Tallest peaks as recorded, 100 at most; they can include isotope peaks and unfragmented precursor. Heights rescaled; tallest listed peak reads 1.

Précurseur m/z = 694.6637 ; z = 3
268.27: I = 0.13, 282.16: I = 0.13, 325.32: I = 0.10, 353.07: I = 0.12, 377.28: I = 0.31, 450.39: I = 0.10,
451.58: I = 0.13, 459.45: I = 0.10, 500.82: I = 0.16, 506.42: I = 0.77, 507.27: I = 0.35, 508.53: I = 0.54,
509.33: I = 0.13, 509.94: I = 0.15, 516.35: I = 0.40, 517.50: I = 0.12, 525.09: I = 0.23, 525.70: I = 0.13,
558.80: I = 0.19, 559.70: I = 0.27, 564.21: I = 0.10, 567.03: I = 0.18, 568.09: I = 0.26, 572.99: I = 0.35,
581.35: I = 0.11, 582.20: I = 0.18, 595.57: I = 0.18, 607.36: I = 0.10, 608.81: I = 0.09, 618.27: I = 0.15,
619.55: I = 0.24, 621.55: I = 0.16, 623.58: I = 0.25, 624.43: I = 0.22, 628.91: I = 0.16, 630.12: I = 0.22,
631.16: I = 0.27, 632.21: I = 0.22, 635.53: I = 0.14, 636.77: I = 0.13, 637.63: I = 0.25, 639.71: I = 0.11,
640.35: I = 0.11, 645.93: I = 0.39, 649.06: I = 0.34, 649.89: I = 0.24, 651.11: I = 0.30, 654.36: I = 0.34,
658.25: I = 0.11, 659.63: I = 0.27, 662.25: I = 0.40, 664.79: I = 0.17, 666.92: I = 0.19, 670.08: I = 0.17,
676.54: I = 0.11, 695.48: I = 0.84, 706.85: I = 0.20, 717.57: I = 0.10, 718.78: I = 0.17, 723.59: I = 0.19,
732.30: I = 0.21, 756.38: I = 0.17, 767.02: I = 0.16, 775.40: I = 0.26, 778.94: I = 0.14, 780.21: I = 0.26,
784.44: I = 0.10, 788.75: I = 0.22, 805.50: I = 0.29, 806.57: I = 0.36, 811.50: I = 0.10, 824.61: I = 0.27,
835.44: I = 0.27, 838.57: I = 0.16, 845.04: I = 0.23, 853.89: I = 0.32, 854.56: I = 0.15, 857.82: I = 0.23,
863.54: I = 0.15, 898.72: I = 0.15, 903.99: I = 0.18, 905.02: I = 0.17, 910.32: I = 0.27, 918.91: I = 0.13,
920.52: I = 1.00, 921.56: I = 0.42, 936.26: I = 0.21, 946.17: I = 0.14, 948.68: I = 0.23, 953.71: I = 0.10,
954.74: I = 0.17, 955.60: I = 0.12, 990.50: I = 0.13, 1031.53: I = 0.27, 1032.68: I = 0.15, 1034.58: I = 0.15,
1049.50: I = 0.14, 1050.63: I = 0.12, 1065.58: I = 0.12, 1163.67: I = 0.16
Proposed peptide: IYAREDAETIDEGLEMAR (secure, 99%)
PTMs: none; Precursor mass error: -2.0 ppm; Bonds covered: 10 of 17; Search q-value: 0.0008; Order taken from the database: I1-E8
Fragment annotation: y_3 at 377.28 | y_4 at 506.42 | y_4 M+1 at 507.27 | b_9-H2O(2+) at 516.35 | y_10(2+) at 568.09 | b_10(2+) at 582.20 | y_5 at 619.55 | b_11(2+) at 639.71 | y_6 at 676.54 | y_7 at 805.50 | b_15(2+) at 853.89 | b_16(2+) at 918.91 | y_8 at 920.52 | y_8 M+1 at 921.56 | b_8 at 948.68 | b_17(2+) at 954.74 | b_9 at 1049.50

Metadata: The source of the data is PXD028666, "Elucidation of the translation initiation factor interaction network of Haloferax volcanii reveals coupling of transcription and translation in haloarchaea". Species of origin: Haloferax volcanii. Conditions of this sample: material: cytoplasmic extract, nickel affinity eluate; extract: His6-tag co-affinity isolation, tryptic digest. Enzyme used for proteolysis: trypsin. Peptides were fragmented with CID and the spectra were recorded on LTQ Orbitrap Velos. Expect fragment mass errors of up to 0.5 m/z.